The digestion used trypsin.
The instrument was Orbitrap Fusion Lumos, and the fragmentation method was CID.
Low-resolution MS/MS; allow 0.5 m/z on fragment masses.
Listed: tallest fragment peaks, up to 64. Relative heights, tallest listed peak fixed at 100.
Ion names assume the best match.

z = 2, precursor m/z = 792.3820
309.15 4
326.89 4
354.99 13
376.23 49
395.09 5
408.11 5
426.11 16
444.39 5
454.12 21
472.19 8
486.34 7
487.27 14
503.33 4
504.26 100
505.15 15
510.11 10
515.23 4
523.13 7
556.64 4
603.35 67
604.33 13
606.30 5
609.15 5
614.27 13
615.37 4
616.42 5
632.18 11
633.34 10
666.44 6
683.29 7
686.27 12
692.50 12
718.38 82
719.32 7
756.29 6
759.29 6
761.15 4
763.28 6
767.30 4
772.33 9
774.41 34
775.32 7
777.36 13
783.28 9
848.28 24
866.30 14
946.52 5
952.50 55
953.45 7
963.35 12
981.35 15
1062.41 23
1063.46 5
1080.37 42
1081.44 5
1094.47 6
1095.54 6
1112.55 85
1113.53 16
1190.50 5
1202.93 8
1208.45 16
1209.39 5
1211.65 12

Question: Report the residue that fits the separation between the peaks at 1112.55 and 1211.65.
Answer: The gap equals 99.10 and corresponds to valine (V), which has a residue mass of 99.07.

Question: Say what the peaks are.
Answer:
354.99: b4-H2O
376.23: y1
454.12: b5-H2O
472.19: b5
486.34: y2-H2O
487.27: y2-NH3
504.26: y2
505.15: y2 isotope
603.35: y3
604.33: y3 isotope
606.30: y8++
614.27: b6-H2O
615.37: b6-H2O isotope
632.18: b6
692.50: y10++
718.38: y4
719.32: y4 isotope
767.30: a7
772.33: y5-NH3
783.28: prec-H2O++
848.28: b8-H2O
866.30: b8
952.50: y6
953.45: y6 isotope
963.35: b9-H2O
981.35: b9
1062.41: b10-H2O
1063.46: b10-H2O isotope
1080.37: b10
1081.44: b10 isotope
1094.47: y7-H2O
1095.54: y7-NH3
1112.55: y7
1113.53: y7 isotope
1190.50: b11-H2O
1208.45: b11
1209.39: b11 isotope
1211.65: y8

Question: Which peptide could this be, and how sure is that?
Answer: EAGDVC[+57.0215]YADVQK[+229.1629]
Match probability: 0.99

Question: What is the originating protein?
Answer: Serine/arginine-rich splicing factor 9 (SRSF9, Q13242), residues 133 to 144.

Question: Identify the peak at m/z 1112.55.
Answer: Ion: y7. m/z: 1112.55. Corresponds to the last 7 residues (CYADVQK), charge 1+.

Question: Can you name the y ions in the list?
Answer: y1, y2, y3, y4, y6, y7, y8 and y10.

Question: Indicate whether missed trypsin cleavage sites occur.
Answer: It has none.